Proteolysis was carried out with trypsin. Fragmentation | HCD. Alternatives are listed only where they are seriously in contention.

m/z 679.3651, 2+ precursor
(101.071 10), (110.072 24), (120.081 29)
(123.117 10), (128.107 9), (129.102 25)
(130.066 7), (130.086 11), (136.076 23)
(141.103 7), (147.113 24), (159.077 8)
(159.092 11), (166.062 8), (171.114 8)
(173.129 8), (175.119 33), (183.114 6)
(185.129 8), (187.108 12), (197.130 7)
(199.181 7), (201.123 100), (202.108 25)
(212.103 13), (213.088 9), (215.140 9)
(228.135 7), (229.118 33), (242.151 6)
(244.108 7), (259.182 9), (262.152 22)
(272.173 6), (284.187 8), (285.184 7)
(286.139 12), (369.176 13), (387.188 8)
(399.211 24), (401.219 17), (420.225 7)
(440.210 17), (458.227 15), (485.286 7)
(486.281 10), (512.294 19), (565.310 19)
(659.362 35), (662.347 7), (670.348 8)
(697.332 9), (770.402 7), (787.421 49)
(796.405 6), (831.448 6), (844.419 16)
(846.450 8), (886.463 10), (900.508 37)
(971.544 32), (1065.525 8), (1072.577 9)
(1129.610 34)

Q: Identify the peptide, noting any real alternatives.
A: DIGTAIQFLHSR, confident, 99%

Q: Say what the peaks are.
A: y1 (175.119); y2 (262.152); y3 (399.211); y4 (512.294); y5 (659.362); y6 (787.421); y7 (900.508); y8 (971.544); y8++ (486.281); y9 (1072.577); y10 (1129.610); y10++ (565.310); b2 (229.118); b3 (286.139); b4 (387.188); b5 (458.227); y6-NH3 (770.402); b4-H2O (369.176); b5-H2O (440.210); a2 (201.123); int GT (159.077); int IG (171.114); int AI (185.129); int IQ (242.151); Imm-Q (101.071); Imm-H (110.072); Imm-F (120.081)

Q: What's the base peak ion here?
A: The identity of the m/z 201.123 peak is a2: the first 2 residues (DI), charge 1+, minus CO.

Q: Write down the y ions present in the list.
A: y1, y2, y3, y4, y5, y6, y7, y8, y9 and y10.